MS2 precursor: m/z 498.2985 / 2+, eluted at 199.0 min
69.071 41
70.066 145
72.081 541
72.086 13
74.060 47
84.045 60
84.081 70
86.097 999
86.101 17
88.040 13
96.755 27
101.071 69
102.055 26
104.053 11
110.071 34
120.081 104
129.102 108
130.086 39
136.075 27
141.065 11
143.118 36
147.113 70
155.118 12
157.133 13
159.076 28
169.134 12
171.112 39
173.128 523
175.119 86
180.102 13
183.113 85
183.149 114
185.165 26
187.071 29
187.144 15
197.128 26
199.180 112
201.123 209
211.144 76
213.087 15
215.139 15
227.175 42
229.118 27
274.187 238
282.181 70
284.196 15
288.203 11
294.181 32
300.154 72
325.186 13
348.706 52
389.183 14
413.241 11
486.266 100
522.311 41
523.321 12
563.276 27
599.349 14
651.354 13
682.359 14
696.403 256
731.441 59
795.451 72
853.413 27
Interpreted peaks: Imm-L/I (86.10), Imm-V (72.08), a2 (173.13), y6 (696.40), y2 (274.19), b2 (201.12), Imm-P (70.07), int PL-28 (183.15), y4 (486.27), y1 (175.12), b2-18 (183.11), int PL (211.14), b3-18 (282.18), y6^2 (348.71), int VP (197.13), int PD (213.09), y5 (599.35), Imm-D (88.04), int VP-28 (169.13)
Peptide: ISVPLPDVR
Conf.: 99%
Other contenders: none
Modified residues: none
Explained intensity: 69%
Cleavages seen: 6 of 8
Measured neutral mass: 994.582 Da

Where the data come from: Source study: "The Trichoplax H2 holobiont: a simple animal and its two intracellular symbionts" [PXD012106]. Organism(s): Trichoplax sp. H2. Sample conditions: material: whole animals. Proteolytic enzyme: trypsin. Run on Q Exactive, fragmented with HCD.